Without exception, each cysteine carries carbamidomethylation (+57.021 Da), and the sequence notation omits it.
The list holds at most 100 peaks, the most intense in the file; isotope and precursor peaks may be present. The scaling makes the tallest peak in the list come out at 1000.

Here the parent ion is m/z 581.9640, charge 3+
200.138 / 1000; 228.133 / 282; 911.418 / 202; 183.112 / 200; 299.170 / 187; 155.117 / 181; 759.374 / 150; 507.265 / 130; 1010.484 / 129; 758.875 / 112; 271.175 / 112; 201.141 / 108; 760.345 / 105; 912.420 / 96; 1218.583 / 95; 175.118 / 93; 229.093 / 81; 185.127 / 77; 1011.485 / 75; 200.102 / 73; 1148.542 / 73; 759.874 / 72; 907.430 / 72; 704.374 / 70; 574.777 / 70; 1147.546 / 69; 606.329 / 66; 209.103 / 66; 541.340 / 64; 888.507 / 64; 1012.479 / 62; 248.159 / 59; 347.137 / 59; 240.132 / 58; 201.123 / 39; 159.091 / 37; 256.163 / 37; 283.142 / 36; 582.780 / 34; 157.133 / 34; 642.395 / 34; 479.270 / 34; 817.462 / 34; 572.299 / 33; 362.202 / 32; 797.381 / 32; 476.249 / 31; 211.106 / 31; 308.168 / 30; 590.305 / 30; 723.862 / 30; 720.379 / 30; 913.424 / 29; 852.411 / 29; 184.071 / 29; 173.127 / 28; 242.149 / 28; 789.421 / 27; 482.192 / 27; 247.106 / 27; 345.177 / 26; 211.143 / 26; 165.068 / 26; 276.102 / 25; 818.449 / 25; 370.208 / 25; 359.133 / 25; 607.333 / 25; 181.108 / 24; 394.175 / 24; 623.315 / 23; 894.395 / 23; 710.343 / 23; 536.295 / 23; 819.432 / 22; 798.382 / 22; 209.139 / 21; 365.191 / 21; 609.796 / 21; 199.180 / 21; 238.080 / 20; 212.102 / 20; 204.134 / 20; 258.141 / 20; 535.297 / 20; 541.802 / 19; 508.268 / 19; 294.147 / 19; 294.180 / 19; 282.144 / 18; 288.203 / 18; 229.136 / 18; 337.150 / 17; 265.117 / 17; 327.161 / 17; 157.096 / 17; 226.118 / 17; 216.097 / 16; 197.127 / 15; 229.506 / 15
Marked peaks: 248.159 y2, 362.202 y3, 476.249 y4, 623.315 y5, 710.343 y6, 797.381 y7, 911.418 y8, 1010.484 y9, 1147.546 y10, 1218.583 y11, 609.796 y11^2, 758.875 y15^2, 228.133 b2, 299.170 b3, 370.208 b4, 345.177 y3-NH3, 894.395 y8-NH3, 211.106 b2-NH3, 282.144 b3-NH3, 200.138 a2, 271.175 a3, 157.096 int. GV, 157.133 int. IA-CO, 181.108 int. AH-CO, 185.127 int. IA, 200.102 int. AAG, 209.103 int. AH, 216.097 int. NT, 229.093 int. NN, 256.163 int. IAA, 365.191 int. GVAH, 201.141 a2 M+1, 229.136 b2 M+1, 759.374 y15^2 M+1, 759.874 y15^2 M+2, 798.382 y7 M+1, 912.420 y8 M+1, 913.424 y8 M+2, 1011.485 y9 M+1, 1148.542 y10 M+1
Rank 1: NIAAGVAHVNSSFNNTK
Match probability: 0.99
Mods: none
Chemical formula: C74H118N24O25
Monoisotopic mass: 1742.8700 Da
Bonds covered: 13 of 16
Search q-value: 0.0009

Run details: enzyme=trypsin. Acquisition was done on Q Exactive.